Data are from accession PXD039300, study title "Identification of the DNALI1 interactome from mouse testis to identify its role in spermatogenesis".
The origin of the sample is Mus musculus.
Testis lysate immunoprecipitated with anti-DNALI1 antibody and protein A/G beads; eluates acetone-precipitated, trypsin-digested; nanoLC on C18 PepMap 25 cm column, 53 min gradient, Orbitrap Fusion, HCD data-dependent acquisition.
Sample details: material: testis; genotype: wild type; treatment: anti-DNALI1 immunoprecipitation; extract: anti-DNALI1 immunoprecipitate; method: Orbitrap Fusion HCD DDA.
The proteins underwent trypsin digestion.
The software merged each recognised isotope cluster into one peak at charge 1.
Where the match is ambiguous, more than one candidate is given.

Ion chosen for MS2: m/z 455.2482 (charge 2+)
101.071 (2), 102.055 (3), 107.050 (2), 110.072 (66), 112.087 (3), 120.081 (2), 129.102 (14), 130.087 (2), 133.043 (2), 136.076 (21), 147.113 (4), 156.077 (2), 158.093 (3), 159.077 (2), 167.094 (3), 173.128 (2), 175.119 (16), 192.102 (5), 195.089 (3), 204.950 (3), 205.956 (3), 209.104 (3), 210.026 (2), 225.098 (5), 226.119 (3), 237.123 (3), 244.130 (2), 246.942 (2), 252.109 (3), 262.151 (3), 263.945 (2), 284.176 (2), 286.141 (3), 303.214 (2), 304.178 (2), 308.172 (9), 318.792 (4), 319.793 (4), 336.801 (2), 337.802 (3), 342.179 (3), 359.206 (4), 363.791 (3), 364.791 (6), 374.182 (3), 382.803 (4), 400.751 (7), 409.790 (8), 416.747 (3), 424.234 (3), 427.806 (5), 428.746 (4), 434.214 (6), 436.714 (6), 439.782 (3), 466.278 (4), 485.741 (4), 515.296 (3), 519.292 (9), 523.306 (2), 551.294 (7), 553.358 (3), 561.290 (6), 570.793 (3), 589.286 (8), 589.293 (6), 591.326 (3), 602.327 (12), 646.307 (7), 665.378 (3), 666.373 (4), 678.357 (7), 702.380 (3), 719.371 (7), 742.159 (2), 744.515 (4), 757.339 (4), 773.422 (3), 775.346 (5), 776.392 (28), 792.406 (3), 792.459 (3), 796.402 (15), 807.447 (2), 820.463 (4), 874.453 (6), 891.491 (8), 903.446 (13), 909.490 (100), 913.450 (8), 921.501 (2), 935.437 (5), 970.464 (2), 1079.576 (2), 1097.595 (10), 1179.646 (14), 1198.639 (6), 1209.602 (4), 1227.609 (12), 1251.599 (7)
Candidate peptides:
#1 HLGKDPSR (prob. 85%)
PTMs: none
Chemical formula: C38H64N14O12
Calculated mass: 908.4828 Da
Error: -1.1 ppm
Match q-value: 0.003
Source protein: F-box/WD repeat-containing protein 9 (Fbxw9, F8VPX2)
Position in protein: 204-211
Protein's organism: Mus musculus
Annotated peaks: 110.072 (immonium H); 112.087 (immonium R-NH3); 158.093 (y1-NH3+); 175.119 (y1+); 262.151 (y2+); 308.172 (b3+); 342.179 (y3-NH3+); 359.206 (y3+); 551.294 (b5+); 602.327 (y5+); 909.490 (precursor+)